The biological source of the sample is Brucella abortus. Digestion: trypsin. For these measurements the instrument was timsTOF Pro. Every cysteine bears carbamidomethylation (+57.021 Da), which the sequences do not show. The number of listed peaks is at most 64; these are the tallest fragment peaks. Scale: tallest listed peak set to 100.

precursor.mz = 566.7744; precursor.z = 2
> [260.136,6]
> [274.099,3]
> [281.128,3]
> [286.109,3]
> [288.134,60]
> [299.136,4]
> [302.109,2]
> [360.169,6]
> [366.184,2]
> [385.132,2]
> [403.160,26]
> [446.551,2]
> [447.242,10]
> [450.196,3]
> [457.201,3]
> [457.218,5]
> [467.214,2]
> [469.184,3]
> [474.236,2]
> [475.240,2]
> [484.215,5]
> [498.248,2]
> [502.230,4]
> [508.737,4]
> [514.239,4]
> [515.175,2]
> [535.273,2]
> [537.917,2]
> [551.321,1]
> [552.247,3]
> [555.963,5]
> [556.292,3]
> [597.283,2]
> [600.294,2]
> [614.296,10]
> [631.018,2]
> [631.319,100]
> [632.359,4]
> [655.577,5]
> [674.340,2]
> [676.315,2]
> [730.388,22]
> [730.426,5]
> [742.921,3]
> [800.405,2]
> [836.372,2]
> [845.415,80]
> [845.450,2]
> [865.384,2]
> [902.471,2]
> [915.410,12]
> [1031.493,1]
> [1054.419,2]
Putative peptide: TWDVPSNWK - 99%
Molecular formula: C53H73N13O15
Bonds covered: 4 of 8
From protein: Nitroreductase domain-containing protein (BruAb2_0725, Q577Q3)
Position in protein: 161-169
Protein's organism: Brucella abortus
Order not shown by the fragments: P5-K9
Peaks accounted for: 260.14 [a2], 288.13 [b2], 299.14 [internal-PSN], 403.16 [b3], 474.24 [a4], 484.22 [b4-H2O], 502.23 [b4], 614.30 [y5-NH3], 631.32 [y5], 730.39 [y6], 845.42 [y7], 1031.49 [y8]